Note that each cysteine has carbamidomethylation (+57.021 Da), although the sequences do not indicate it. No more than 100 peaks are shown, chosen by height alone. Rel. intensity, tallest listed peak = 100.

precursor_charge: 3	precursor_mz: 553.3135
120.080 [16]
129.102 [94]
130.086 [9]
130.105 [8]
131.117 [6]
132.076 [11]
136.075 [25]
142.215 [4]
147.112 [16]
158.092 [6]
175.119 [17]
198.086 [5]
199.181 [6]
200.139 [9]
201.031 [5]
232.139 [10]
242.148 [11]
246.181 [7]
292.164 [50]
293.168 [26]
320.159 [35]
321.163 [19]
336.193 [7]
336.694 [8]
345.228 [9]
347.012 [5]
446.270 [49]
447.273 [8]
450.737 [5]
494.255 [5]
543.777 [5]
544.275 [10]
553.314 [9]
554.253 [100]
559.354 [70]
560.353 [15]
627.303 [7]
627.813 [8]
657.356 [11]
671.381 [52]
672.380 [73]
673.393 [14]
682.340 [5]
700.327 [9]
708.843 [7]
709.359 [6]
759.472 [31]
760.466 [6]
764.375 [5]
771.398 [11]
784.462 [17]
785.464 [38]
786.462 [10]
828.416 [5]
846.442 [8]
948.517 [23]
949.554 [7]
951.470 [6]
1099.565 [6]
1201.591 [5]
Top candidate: AKEAGSINQSLLTLGR
ID confidence: confident, 99%
Modifications: none
Molecular formula: C70H124N22O24
Matched intensity: 25%
Bonds covered: 10 of 15
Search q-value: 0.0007
From protein: Kinesin-like protein (bmk-1, G5ECF4)
Protein positions: 273-288
Organism: Caenorhabditis elegans
Neutral mass: 1656.919 Da
Stretches of unproven order: A1-K2, E3-S6, S10-L11
Labelled peaks: y1-NH3 158.092; y1 175.119; b2 200.139; y2 232.139; y3 345.228; y4 446.270; y4 M+1 447.273; b6 544.275; parent+++ 553.314; y5 559.354; y5 M+1 560.353; b7 657.356; y7 759.472; b8 771.398; b11 1099.565

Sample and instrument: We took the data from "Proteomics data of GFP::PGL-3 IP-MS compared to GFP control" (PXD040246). Organism of origin: Caenorhabditis elegans. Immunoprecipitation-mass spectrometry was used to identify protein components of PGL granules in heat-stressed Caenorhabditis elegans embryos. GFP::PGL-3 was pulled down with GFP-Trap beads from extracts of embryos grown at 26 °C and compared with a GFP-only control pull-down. Sample details: material: embryos; treatment: heat stress (26 °C); extract: GFP-Trap immunoprecipitation. Cleaved with trypsin. The instrument was Orbitrap Exploris 480, and the fragmentation method was HCD.